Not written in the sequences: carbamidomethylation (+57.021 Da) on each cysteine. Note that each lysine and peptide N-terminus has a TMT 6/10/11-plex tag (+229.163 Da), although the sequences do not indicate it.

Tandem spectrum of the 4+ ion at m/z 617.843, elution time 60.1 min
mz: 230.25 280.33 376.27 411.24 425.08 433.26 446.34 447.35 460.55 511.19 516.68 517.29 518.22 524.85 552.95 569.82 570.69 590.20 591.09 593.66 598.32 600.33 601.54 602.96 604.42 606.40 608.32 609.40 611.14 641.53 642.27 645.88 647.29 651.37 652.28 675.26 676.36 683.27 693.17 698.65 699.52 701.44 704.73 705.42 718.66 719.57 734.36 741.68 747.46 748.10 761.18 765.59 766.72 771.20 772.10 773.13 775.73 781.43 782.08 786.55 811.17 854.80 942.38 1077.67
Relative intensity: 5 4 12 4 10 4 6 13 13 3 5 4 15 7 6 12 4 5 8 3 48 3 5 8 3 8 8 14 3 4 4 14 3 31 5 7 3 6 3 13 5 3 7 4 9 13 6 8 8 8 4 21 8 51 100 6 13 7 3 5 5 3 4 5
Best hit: unknown
Measured neutral mass: 2467.343 Da

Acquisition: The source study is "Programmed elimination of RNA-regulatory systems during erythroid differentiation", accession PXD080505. The study covers Homo sapiens and Mus musculus. Recorded for this sample: material: sorted blood reticulocytes; method: TMT multiplexed, SPS-MS3 with FAIMS; fraction: BPRP fraction 10. Proteins were proteolysed with trypsin. The spectra were recorded with CID fragmentation. Fragment tolerance: 0.5 m/z.